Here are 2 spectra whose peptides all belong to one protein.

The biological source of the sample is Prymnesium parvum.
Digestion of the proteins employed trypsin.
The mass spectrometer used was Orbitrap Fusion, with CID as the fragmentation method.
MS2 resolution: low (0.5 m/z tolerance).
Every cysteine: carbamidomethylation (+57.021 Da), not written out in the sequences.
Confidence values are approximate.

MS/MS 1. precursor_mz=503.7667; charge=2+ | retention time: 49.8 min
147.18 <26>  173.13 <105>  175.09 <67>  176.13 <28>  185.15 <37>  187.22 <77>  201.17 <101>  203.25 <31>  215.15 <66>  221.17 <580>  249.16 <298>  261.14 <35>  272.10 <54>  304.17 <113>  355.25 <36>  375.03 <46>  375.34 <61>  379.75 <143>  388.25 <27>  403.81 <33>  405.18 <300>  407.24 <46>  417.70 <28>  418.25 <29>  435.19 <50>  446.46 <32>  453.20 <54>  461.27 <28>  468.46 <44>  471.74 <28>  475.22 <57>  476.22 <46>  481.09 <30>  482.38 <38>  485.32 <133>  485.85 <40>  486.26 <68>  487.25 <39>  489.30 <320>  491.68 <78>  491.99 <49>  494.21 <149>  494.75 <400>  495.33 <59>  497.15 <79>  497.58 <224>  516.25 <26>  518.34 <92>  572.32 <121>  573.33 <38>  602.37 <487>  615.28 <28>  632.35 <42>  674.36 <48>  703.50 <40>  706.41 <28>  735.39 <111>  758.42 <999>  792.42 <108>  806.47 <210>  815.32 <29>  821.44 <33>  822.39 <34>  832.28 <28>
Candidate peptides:
1. EFKLNAER (fairly high)
Fragment annotation:
m/z 175.09: y1
m/z 249.16: a2
m/z 304.17: y2
m/z 375.34: y3
m/z 388.25: b3-NH3
m/z 405.18: b3
m/z 489.30: y4
m/z 494.75: precursor-H2O²⁺
m/z 518.34: b4
m/z 602.37: y5
m/z 615.28: b5-NH3
m/z 632.35: b5
m/z 703.50: b6
m/z 815.32: b7-NH3

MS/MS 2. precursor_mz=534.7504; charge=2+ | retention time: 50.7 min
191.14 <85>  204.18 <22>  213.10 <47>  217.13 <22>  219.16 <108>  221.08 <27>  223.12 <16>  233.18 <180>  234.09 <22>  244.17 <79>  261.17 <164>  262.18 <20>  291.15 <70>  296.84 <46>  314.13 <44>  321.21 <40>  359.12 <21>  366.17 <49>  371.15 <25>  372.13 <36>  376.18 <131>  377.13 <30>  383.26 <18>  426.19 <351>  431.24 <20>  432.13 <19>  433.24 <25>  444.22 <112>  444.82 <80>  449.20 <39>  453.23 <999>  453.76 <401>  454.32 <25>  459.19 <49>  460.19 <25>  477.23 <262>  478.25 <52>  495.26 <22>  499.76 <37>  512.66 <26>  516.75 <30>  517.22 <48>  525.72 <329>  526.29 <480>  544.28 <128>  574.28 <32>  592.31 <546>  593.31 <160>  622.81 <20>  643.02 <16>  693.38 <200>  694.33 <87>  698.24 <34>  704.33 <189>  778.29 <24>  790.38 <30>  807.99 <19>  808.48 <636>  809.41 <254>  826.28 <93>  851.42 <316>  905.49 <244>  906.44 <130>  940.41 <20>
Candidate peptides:
1. YPDTPGFSGK (high)
Fragment annotation:
m/z 204.18: y2
m/z 233.18: a2
m/z 261.17: b2
m/z 291.15: y3
m/z 296.84: y6²⁺
m/z 376.18: b3
m/z 377.13: b3 M+1
m/z 444.22: y9-H2O²⁺
m/z 449.20: a4
m/z 453.23: y9²⁺
m/z 459.19: b4-H2O
m/z 477.23: b4
m/z 495.26: y5
m/z 525.72: precursor-H2O²⁺
m/z 592.31: y6
m/z 593.31: y6 M+1
m/z 693.38: y7
m/z 694.33: y7 M+1
m/z 778.29: b7
m/z 790.38: y8-H2O
m/z 808.48: y8
m/z 809.41: y8 M+1
m/z 905.49: y9
m/z 906.44: y9 M+1

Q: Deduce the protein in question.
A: Uncharacterized protein (AB1Y20_014271, A0AB34IFR5).

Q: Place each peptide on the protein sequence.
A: YPDTPGFSGK (151-160), EFKLNAER (161-168).

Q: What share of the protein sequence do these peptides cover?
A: That is 18 of 243 residues, so 7%.